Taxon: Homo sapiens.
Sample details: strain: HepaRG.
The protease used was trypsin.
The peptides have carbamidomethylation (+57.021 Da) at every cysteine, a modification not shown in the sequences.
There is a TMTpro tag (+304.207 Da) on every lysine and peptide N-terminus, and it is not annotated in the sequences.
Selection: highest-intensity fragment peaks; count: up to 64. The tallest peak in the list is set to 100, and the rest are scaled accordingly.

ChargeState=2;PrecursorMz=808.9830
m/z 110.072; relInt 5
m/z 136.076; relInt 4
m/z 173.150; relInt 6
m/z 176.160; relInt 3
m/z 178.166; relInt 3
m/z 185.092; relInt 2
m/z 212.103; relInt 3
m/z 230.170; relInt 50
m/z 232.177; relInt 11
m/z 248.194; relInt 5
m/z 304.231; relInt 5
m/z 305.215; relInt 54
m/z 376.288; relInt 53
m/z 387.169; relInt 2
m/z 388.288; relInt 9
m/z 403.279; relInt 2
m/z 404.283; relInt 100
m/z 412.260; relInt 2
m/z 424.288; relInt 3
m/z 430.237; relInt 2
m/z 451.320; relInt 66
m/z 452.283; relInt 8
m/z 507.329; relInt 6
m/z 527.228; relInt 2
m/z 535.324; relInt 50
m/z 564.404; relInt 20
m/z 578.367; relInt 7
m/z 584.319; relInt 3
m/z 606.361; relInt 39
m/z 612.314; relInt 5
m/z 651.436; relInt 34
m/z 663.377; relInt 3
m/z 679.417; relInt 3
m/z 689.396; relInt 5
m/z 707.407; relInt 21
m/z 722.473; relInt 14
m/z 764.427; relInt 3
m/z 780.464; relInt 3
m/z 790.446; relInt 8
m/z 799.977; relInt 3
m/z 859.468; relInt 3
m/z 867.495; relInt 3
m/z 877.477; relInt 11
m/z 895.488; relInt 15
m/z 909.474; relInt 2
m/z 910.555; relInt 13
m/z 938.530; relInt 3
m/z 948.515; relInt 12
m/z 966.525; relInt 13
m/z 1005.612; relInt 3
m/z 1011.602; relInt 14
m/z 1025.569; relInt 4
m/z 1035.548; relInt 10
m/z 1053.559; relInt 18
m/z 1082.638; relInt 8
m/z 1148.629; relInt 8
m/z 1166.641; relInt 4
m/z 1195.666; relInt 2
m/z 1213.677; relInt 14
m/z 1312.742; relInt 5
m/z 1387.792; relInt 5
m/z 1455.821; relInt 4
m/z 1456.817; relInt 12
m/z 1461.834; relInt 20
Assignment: VMATTSASLK
Certainty: very strong
Mods: only the fixed ones; Precursor mass error: +3.1 ppm; Bond coverage: 8 of 9; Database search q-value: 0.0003; Taxon: Homo sapiens; Precursor neutral mass: 1615.951 Da
Marked peaks: 305.22: whole tag, 376.29: a1, 404.28: b1, 451.32: y1, 507.33: a2, 535.32: b2, 564.40: y2, 578.37: a3, 606.36: b3, 651.44: y3, 679.42: a4, 689.40: b4-18, 707.41: b4, 722.47: y4, 790.45: b5-18, 799.98: prec-18^2+, 867.50: a6, 877.48: b6-18, 895.49: b6, 910.56: y6, 938.53: a7, 948.52: b7-18, 966.53: b7, 1011.60: y7, 1025.57: a8, 1035.55: b8-18, 1053.56: b8, 1082.64: y8, 1148.63: b9-18, 1166.64: b9, 1195.67: y9-18, 1213.68: y9